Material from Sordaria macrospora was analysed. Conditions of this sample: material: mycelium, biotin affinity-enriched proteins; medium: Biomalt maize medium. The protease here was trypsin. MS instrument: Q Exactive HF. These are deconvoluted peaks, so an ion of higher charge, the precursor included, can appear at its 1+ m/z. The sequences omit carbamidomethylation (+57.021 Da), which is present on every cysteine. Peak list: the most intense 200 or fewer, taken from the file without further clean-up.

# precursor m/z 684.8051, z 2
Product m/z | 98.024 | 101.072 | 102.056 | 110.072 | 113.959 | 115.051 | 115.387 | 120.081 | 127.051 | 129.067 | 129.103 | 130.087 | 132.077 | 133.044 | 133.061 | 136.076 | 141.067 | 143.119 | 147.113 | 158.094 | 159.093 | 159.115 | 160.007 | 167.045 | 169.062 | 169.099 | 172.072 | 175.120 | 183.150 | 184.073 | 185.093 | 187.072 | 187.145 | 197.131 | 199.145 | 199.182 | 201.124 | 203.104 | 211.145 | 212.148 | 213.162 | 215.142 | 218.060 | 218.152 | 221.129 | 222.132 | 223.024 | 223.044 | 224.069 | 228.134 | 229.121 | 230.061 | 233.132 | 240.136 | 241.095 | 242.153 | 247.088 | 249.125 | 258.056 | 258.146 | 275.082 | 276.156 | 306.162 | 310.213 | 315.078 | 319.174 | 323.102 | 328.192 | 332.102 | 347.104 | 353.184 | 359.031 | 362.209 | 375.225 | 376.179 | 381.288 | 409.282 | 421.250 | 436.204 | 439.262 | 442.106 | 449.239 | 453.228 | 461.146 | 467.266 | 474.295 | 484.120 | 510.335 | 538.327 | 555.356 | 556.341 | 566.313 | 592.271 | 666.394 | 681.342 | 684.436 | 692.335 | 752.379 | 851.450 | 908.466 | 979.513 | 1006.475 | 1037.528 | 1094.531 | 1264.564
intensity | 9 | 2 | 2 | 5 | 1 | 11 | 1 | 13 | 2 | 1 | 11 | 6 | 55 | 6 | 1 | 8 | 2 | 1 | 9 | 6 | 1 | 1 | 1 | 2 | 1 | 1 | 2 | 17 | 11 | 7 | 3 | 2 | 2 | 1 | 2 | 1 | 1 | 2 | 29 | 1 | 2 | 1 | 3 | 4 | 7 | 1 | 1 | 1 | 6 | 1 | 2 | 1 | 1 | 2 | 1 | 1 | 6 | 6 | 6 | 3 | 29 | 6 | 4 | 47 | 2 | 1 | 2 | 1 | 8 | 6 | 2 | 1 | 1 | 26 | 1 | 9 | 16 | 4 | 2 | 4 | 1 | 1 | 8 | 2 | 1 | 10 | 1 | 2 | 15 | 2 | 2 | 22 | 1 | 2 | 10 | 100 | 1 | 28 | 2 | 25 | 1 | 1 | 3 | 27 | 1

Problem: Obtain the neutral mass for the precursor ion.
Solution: From (m/z − 1.00728) × 2 we get 1367.596 Da.

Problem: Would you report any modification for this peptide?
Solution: No, nothing to report.

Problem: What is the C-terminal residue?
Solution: That is arginine (R).

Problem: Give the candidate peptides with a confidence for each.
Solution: NCGEGVADIFMR
Confidence in the match: 99%

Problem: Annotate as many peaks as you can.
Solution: 102.06 = imm. E | 120.08 = imm. F | 133.04 = imm. C(cam) | 158.09 = y1-17 | 175.12 = y1 | 228.13 = GVA internal | 247.09 = a2 | 258.06 = b2-17 | 275.08 = b2 | 306.16 = y2 | 315.08 = b3-17 | 332.10 = b3 | 347.10 = CGE internal | 436.20 = y3-17 | 453.23 = y3 | 461.15 = b4 | 566.31 = y4 | 681.34 = y5 | 752.38 = y6 | 851.45 = y7 | 908.47 = y8 | 1094.53 = y10